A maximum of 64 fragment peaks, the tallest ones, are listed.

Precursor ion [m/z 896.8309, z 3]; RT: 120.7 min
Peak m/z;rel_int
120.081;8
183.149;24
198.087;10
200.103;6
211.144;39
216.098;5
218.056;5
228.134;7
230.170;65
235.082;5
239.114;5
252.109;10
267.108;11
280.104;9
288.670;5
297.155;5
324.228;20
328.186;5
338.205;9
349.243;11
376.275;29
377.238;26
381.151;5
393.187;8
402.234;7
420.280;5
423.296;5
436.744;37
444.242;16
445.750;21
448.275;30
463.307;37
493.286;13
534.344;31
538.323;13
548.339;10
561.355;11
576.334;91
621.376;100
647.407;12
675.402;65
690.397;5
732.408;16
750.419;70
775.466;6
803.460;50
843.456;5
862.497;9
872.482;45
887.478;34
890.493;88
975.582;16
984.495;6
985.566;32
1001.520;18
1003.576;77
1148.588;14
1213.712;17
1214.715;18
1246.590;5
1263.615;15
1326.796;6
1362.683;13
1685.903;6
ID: (tmt)-FAQVQSLPLIVDFNHESASK(tmt) (confidence 99%)
Backbone bonds with an ion: 18 of 19; Species: Drosophila melanogaster; Order taken from the database: P8-L9
Peak annotations: y1 = 376.275, y2 = 463.307, y3 = 534.344, y4 = 621.376, y5 = 750.419, y6 = 887.478, y6++ = 444.242, y7 = 1001.520, y8 = 1148.588, y9 = 1263.615, y10 = 1362.683, y13 = 1685.903, y13++ = 843.456, b1 = 377.238, b2 = 448.275, b3 = 576.334, b4 = 675.402, b5 = 803.460, b6 = 890.493, b7 = 1003.576, b9 = 1213.712, b10 = 1326.796, y5-H2O = 732.408, y7-NH3 = 984.495, y9-NH3 = 1246.590, b6-H2O = 872.482, b7-H2O = 985.566, a1 = 349.243, a2 = 420.280, a3 = 548.339, a4 = 647.407, a5 = 775.466, a6 = 862.497, a7 = 975.582, internal-LP-CO = 183.149, internal-QS-H2O = 198.087, internal-AQ = 200.103, internal-LP = 211.144, internal-QS = 216.098, internal-QV = 228.134, internal-HE-CO = 239.114, internal-NH = 252.109, internal-HE = 267.108, internal-LPL = 324.228, internal-IVD = 328.186, internal-NHE = 381.151, internal-PLIV = 423.296, internal-PLIVD = 538.323, immonium F = 120.081, cleaved tag = 230.170, b9 isotope = 1214.715

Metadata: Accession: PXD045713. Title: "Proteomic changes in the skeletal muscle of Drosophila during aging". Organism: Drosophila melanogaster. Sample details: run type: fraction series; strain: w1118; material: thorax (skeletal muscle), male; mixed conditions: age 1 week and 8 weeks; fraction: 7. The proteins had been digested by trypsin. Spectra were recorded on Orbitrap Fusion using HCD fragmentation.